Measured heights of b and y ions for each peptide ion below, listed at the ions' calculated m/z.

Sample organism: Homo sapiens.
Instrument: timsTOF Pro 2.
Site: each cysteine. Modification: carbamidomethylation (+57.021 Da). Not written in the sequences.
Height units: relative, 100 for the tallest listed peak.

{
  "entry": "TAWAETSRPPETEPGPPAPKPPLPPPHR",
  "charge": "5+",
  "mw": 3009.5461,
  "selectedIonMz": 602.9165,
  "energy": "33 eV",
  "mz": [302.172,359.171,409.231,430.208,455.767,506.283,519.814,559.251,568.340,603.336,603.859,652.385,700.912,729.422,777.949,805.876,813.473,854.402,903.432,910.526,1000.485,1135.673,1206.711],
  "intensity": [33.3,32.4,26.6,43.5,100.0,42.5,42.5,29.5,67.6,60.4,20.3,48.8,44.9,65.7,40.1,8.7,18.8,25.6,4.8,40.1,37.7,23.2,24.6],
  "assignment": ["y5++","b3","y3","b4","y8++","y4","y9++","b5","y10++","y5","y11++","y12++","y13++","y14++","y15++","b15++","y7","b16++","b8","y8","b9","y10","y11"]
}

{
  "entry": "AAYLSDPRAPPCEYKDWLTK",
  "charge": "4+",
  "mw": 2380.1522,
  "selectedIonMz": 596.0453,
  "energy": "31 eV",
  "mz": [248.160,306.145,361.245,419.229,477.258,547.324,621.288,662.351,754.366,790.446,796.364,860.412,874.442,880.943,938.457,953.509,981.973,1038.515,1082.552,1339.635,1436.688],
  "intensity": [48.6,38.2,57.2,49.1,44.5,37.6,62.5,52.6,33.0,100.0,26.0,13.3,30.6,90.8,30.1,19.1,40.5,43.9,19.7,48.0,52.0],
  "assignment": ["y2","b3","y3","b4","y7++","y4","b6","y5","y12++","y6","b14++","b15++","b8","y14++","y15++","y7","y16++","y17++","y8","y10","y11"]
}

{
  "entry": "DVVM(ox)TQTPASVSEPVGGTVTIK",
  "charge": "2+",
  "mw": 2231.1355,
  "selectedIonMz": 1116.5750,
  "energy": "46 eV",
  "mz": [460.313,461.206,561.361,562.254,618.382,675.404,690.313,791.360,871.525,888.413,959.450,1000.567,1046.482,1087.599,1145.551,1232.583,1273.700,1441.790,1542.837,1557.746,1670.896],
  "intensity": [67.8,71.3,36.5,91.3,32.2,57.4,68.7,91.3,80.9,28.7,33.0,100.0,17.4,16.5,36.5,42.6,38.3,16.5,46.1,40.9,36.5],
  "assignment": ["y4","b4","y5","b5","y6","y7","b6","b7","y9","b8","b9","y10","b10","y11","b11","b12","y13","y15","y16","b15","y17"]
}

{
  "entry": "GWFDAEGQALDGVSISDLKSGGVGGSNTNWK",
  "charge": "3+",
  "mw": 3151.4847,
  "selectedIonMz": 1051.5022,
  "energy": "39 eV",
  "mz": [244.108,391.176,447.235,506.203,548.283,577.241,646.323,662.326,706.283,760.379,763.305,803.895,860.437,863.401,891.363,903.953,962.400,962.469,981.998,1019.490,1039.511,1075.484,1076.512,1096.019,1096.053,1131.572,1163.544,1190.511,1195.601,1224.112,1247.533,1288.633,1324.151,1346.601,1381.665,1455.199,1606.782],
  "intensity": [95.6,31.2,28.7,26.1,5.7,49.0,54.2,21.0,44.6,33.8,84.7,40.1,56.1,37.6,29.3,31.2,41.4,12.7,41.4,43.9,43.9,26.1,32.5,49.0,51.6,42.7,28.7,28.0,96.2,100.0,47.1,38.2,53.5,25.5,20.4,61.8,26.8],
  "assignment": ["b2","b3","y3","b4","y4","b5","y13++","y5","b6","y15++","b7","y16++","y17++","y8","b8","y18++","b9","y9","y20++","y10","y21++","b10","y11","b22++","y22++","y23++","y12","b11","y24++","y25++","b12","y26++","y27++","b13","y28++","y29++","y16"]
}

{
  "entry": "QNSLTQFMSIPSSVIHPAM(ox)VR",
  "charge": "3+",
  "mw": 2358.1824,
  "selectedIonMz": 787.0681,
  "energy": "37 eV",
  "mz": [243.109,330.141,544.273,589.313,605.324,661.866,672.331,705.382,726.372,770.902,819.400,839.456,844.437,908.466,950.440,958.990,1025.556,1037.472,1112.588,1209.641],
  "intensity": [31.7,36.6,15.9,60.8,100.0,42.3,42.3,42.3,30.8,35.7,34.4,41.8,24.2,25.6,33.5,42.3,15.0,42.7,4.8,35.3],
  "assignment": ["b2","b3","b5","y5","y11++","y12++","b6","y13++","y6","y14++","b7","y7","y15++","y16++","b8","y17++","y9","b9","y10","y11"]
}

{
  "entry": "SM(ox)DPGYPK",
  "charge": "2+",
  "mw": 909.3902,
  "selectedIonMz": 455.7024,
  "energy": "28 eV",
  "mz": [244.166,350.102,407.229,464.250,561.303,667.239,676.330],
  "intensity": [41.3,55.2,21.3,35.2,100.0,26.1,52.6],
  "assignment": ["y2","b3","y3","y4","y5","b6","y6"]
}